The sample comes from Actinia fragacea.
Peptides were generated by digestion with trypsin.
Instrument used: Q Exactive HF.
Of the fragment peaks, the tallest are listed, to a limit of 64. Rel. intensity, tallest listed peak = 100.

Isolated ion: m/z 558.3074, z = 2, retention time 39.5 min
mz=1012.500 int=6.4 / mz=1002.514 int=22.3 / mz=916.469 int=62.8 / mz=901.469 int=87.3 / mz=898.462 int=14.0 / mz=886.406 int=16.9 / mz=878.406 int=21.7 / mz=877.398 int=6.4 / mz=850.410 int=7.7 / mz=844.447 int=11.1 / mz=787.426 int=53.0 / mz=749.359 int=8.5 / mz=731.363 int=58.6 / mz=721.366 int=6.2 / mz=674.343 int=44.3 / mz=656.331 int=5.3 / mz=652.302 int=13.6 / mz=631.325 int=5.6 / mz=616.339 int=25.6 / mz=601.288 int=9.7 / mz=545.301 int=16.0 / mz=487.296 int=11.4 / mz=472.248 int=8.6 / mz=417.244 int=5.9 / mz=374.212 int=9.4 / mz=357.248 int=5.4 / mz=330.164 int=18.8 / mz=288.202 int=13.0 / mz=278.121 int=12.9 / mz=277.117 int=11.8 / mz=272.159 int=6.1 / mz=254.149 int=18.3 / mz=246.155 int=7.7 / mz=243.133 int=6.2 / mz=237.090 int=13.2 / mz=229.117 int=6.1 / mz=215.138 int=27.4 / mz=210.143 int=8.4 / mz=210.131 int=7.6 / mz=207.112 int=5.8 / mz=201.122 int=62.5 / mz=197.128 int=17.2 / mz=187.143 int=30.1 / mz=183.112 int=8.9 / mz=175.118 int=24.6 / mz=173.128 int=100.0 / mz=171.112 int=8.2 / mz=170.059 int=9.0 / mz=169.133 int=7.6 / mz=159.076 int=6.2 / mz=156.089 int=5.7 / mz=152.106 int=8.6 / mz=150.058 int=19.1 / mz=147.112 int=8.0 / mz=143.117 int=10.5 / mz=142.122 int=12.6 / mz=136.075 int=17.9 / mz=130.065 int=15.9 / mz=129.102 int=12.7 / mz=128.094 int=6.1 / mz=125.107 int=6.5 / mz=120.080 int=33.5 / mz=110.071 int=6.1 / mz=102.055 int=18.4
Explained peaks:
| m/z | ion |
|---|---|
| 175.118 | y1 |
| 246.155 | y2 |
| 374.212 | y3 |
| 487.296 | y4 |
| 616.339 | y5 |
| 731.363 | y6 |
| 844.447 | y7 |
| 901.469 | y8 |
| 1002.514 | y9 |
| 215.138 | b2 |
| 272.159 | b3 |
| 197.128 | b2-H2O |
| 254.149 | b3-H2O |
| 187.143 | a2 |
| 102.055 | E immonium |
Top candidate: LTGLDELQAR 99%
Theoretical neutral mass: 1114.5982 Da | Mass error: +1.8 ppm | Explained intensity: 32% | Bonds covered: 9 of 9 | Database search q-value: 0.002 | Protein match: Talin-2-like (LOC116304195, A0A6P8IU60) | Position in protein: 297-306 | Measured neutral mass: 1114.600 Da | Residues the ladder does not order: none